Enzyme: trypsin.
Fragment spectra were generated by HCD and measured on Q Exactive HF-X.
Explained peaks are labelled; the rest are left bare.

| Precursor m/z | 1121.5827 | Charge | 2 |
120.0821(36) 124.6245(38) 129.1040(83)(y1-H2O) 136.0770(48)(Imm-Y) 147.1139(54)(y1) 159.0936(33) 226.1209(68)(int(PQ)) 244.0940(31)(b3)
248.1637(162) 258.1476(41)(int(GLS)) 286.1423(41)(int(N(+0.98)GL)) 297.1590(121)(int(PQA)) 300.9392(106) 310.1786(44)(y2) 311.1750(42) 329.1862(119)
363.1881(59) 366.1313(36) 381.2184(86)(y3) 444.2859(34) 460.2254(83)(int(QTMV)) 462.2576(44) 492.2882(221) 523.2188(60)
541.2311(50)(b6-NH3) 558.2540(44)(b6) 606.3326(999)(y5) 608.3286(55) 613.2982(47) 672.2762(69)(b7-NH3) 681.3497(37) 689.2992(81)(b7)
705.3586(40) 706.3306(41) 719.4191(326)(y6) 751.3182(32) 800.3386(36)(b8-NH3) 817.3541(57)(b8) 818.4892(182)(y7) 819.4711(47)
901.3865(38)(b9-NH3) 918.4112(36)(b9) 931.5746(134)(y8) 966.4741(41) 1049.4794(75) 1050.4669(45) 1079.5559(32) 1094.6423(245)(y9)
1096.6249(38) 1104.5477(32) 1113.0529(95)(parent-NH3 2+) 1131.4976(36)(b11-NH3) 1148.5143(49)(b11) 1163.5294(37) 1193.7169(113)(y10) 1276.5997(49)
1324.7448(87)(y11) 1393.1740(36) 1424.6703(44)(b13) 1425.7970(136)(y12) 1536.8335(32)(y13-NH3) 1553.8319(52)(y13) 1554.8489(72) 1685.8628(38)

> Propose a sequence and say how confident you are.
- AN(+0.98)GLSNMQTMVYIVLPQAYK: 0.95

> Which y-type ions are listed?
y1, y2, y3, y5, y6, y7, y8, y9, y10, y11, y12 and y13.

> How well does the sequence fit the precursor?
Against the calculated m/z of 1121.5660, the error is +14.9 ppm.

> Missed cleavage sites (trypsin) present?
Count: 0.

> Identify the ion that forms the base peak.
That's y5 at m/z 606.3326, in other words the last 5 residues (PQAYK), charge 1+.